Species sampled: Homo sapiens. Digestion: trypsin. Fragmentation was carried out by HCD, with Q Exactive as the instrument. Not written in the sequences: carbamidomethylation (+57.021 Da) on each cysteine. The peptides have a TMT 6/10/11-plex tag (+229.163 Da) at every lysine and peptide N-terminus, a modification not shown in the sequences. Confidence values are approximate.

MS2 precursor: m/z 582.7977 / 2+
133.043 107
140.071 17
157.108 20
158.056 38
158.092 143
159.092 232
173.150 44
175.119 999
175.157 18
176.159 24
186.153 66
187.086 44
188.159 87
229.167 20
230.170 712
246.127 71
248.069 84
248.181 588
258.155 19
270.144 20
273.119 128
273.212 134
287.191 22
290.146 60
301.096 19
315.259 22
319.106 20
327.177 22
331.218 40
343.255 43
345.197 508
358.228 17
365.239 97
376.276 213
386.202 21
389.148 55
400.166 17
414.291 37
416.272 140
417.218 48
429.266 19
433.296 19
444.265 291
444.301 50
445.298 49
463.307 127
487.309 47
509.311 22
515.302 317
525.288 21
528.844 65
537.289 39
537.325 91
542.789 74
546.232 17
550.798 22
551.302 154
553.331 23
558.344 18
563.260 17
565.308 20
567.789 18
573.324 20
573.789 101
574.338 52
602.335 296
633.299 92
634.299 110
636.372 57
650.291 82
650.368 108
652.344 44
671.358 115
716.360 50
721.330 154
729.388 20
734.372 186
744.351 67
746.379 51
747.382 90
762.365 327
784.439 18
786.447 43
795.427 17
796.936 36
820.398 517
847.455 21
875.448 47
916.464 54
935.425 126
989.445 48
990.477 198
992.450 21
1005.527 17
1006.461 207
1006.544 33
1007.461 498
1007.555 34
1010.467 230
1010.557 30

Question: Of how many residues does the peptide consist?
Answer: 8 amino acid residues.

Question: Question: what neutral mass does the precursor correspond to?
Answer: A neutral mass of 1163.581 Da follows from (m/z − 1.00728) × 2.

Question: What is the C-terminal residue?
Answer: Arginine, written R.

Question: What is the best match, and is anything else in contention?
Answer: DVASCIDR [very high, 99%]

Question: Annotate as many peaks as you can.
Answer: 133.043 imm C(cam), 157.108 y1-H2O, 158.092 y1-NH3, 175.119 y1, 230.170 cleaved tag, 248.069 internal-SC, 273.119 y2-NH3, 290.146 y2, 301.096 internal-ASC-H2O, 319.106 internal-ASC, 345.197 b1, 386.202 y3-NH3, 389.148 internal-CID, 416.272 a2, 444.265 b2, 487.309 a3, 515.302 b3, 546.232 y4-NH3, 563.260 y4, 573.789 precursor-H2O++, 574.338 a4, 602.335 b4, 650.291 y5, 721.330 y6, 734.372 a5, 744.351 b5-H2O, 762.365 b5, 820.398 y7, 847.455 a6, 875.448 b6, 990.477 b7